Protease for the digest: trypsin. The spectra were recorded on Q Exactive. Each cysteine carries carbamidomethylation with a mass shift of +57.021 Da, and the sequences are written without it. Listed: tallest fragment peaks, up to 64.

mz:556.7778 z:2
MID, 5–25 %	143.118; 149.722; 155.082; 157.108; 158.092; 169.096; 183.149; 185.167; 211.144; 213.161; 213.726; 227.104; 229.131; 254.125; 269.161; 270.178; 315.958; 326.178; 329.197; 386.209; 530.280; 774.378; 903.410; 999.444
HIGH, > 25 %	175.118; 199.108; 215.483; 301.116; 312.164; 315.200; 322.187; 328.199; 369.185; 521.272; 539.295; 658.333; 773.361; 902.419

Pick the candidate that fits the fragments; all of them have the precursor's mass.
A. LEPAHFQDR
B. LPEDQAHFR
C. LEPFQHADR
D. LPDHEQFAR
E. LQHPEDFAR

It is B, LPEDQAHFR. b and y ions with a match: 2 for A, 7 for B, 2 for C, 3 for D and 1 for E.

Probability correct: 99%
Annotated peaks: y1-H2O at 157.108 | y1-NH3 at 158.092 | y1 at 175.118 | a2 at 183.149 | b2 at 211.144 | y2 at 322.187 | y4 at 530.280 | y5 at 658.333 | y6 at 773.361 | y7 at 902.419